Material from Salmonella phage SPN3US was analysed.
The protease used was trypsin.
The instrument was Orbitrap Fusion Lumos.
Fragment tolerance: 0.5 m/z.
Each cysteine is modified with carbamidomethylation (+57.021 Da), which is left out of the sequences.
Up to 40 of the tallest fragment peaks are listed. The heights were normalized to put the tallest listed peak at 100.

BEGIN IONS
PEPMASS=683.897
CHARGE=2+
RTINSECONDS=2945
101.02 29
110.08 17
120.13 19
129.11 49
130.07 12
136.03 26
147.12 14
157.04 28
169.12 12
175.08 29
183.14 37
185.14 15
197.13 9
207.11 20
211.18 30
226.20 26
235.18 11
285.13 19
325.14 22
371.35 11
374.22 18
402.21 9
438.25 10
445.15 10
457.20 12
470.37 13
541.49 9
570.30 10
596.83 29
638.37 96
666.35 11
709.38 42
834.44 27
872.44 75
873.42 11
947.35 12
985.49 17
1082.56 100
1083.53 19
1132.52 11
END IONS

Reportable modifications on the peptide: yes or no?
Modifications to report: none.

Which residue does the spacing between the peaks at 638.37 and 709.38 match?
The residue matching the gap of 71.01 is alanine (A), residue mass 71.04.

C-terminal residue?
It is arginine (R).

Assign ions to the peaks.
175.08 -> y1; 470.37 -> y4; 638.37 -> y6; 709.38 -> y7; 872.44 -> y8; 985.49 -> y9; 1082.56 -> y10; 157.04 -> b2; 285.13 -> b3; 129.11 -> a2; 136.03 -> immonium Y; 873.42 -> y8 M+1; 1083.53 -> y10 M+1

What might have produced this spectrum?
GVQPIYAPAPVVR
Assignment confidence: 99%
Could also be: n/a

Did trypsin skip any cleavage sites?
None.

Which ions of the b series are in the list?
b2 and b3.

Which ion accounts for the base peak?
The ion observed at m/z 1082.56 is y10. It represents the last 10 residues (PIYAPAPVVR), charge 1+.